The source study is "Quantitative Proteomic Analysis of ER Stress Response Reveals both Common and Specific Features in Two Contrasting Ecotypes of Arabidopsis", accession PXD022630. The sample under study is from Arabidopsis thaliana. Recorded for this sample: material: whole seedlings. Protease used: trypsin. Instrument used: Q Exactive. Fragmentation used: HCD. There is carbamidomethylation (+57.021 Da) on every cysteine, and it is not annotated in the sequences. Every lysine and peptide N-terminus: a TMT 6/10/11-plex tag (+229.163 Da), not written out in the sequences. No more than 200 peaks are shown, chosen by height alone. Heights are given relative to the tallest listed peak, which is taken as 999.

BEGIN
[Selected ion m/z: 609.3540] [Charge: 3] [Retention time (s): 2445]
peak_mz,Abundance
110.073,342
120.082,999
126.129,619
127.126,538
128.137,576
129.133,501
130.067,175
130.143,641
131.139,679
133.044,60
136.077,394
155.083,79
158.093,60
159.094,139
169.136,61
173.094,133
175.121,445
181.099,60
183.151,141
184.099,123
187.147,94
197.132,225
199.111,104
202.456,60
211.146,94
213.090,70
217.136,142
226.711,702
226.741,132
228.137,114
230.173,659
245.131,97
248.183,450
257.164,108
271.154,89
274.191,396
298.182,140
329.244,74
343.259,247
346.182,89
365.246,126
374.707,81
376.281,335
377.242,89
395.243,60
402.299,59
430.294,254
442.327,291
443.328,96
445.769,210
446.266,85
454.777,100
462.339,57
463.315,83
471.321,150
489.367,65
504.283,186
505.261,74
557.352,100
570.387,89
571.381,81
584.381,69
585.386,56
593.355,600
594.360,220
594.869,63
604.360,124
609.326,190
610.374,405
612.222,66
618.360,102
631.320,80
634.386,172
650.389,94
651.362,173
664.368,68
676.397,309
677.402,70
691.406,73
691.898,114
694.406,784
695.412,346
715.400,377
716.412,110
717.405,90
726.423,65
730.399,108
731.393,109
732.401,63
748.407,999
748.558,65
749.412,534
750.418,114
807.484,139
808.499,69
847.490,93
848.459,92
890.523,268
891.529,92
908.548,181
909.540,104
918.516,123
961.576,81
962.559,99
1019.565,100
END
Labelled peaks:
175.121  y1 +R
274.191  y2 +V
504.283  y4 +TE
651.362  y5 +F
748.407  y6 +P
374.707  y6^2
918.516  y8 +AV
1019.565  y9 +T
430.294  b2 +SL
593.355  b3 +Y
694.406  b4 +T
807.484  b5 +I
908.548  b6 +T
158.093  y1-NH3
257.164  y2-NH3
730.399  y6-H2O
676.397  b4-H2O
890.523  b6-H2O
961.576  b7-H2O
402.299  a2
155.083  TA-H2O internal
169.136  VP-CO internal
173.094  TA internal
197.132  VP internal
217.136  PF-CO internal
245.131  PF internal
346.182  PFT internal
120.082  Imm-F
136.077  Imm-Y
230.173  tag ion
126.129  reporter
127.126  reporter
128.137  reporter
129.133  reporter
130.143  reporter
131.139  reporter
594.360  b3 13C
677.402  b4-H2O 13C
695.412  b4 13C
749.412  y6 13C
750.418  y6 13C2
808.499  b5 13C
891.529  b6-H2O 13C
909.540  b6 13C
Top hit: SLYTITAVPFTEVR (confidence 99%)
Mods: only the fixed ones
Molecular formula: C82[13C]4H137N18[15N]O24
Calculated mass: 1825.0188 Da
Error: +11.7 ppm
Explained intensity: 62%
Backbone bonds with an ion: 10 of 13
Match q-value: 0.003